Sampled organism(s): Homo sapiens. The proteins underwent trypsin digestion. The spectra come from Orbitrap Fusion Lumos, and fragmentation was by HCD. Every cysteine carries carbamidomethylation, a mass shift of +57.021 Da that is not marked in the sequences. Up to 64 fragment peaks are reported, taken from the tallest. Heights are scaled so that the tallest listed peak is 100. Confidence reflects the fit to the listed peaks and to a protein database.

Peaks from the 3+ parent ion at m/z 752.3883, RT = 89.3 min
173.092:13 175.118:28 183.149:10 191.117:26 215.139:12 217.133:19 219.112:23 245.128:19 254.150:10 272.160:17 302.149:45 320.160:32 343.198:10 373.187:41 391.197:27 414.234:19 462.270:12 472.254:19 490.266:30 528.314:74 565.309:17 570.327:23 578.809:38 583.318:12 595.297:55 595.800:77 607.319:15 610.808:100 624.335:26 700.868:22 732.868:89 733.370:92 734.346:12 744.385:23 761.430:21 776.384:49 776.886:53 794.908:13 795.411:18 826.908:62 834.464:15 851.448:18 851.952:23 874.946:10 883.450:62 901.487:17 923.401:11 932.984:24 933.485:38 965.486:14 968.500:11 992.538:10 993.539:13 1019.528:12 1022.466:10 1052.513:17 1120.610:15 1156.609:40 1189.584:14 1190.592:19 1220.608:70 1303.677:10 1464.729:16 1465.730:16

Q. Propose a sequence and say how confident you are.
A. AFTAVLTSPFPASGM(ox)PVKFDR - 0.98

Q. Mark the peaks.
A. internal TA 173.092, y1 175.118, a2 191.117, internal LT 215.139, internal PF-CO 217.133, b2 219.112, internal PF 245.128, internal TAV-H2O 254.150, internal TAV 272.160, b3-H2O 302.149, b3 320.160, b4-H2O 373.187, b4 391.197, a5 462.270, b5-H2O 472.254, b5 490.266, y4 565.309, y11-CH4SO^2 578.809, y11^2 610.808, y13-CH4SO^2 700.868, y13^2 732.868, y13^2 M+1 733.370, y14-CH4SO^2 744.385, y6 761.430, y14^2 776.384, y14^2 M+1 776.886, y15-CH4SO^2 794.908, y15-CH4SO^2 M+1 795.411, y15^2 826.908, y16-CH4SO^2 851.448, y16-CH4SO^2 M+1 851.952, y16^2 883.450, y8-CH4SO 901.487, y17^2 932.984, y17^2 M+1 933.485, y8 965.486, y18^2 968.500, y9 1052.513, y11-CH4SO 1156.609, y11 1220.608, y12-CH4SO 1303.677, y13 1464.729, y13 M+1 1465.730